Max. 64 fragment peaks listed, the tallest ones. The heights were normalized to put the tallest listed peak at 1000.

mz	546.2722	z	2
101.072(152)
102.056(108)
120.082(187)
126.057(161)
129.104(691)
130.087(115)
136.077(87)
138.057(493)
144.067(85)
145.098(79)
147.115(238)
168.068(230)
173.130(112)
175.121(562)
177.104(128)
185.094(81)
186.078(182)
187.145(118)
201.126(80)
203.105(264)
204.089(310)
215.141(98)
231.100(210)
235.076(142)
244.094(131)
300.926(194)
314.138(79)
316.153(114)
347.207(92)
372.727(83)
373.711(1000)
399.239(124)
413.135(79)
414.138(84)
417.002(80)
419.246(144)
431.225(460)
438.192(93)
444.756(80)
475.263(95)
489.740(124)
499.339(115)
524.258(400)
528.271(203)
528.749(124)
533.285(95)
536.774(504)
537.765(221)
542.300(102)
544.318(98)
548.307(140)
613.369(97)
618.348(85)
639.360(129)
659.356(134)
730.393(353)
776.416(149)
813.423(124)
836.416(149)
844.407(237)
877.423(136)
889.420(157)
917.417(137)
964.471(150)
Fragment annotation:
175.121,y1
419.246,y3
533.285,y4
373.711,y6 2+
431.225,y7 2+
231.100,b2
917.417,b8
844.407,y7-NH3
203.105,a2
889.420,a8
102.056,imm E
120.082,imm F
Proposed peptide: TEN(deam)GRNPFR (very likely)
Precursor error: +13.1 ppm; Cleavages seen: 5 of 8; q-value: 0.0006; Residues the ladder does not order: T1-E2, G4-R5, P7-F8

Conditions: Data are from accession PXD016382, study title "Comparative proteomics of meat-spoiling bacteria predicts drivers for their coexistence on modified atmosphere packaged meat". Experimental condition: material: bacterial cells; medium: meat simulation medium; time: exponential growth phase. enzyme=trypsin. Instrument: Q Exactive HF-X (fragmentation by HCD).